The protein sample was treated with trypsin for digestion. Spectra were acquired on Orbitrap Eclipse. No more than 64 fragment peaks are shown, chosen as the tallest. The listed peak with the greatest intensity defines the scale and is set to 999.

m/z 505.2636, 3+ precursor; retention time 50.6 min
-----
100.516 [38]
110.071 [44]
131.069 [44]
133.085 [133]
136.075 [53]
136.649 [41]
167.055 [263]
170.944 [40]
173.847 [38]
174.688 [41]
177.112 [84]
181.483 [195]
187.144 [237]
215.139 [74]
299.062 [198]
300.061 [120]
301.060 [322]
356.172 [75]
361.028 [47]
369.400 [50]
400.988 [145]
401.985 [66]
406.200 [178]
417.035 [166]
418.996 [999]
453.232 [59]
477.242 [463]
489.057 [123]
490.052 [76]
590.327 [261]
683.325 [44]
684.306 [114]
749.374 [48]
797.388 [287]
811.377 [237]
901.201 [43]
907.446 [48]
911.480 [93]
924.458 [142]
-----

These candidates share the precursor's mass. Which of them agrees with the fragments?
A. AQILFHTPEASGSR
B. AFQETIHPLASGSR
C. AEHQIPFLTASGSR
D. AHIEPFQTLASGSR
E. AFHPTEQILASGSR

E; AFHPTEQILASGSR. For the b and y ions, the match counts are 2 for A, 4 for B, 2 for C, 4 for D and 8 for E.

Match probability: 0.99
What each peak is:
ion	m/z
y5	477.242
y6	590.327
b7	811.377
y4	406.200
b8	924.458
b3	356.172
b4	453.232
b6	683.325
imm(H)	110.071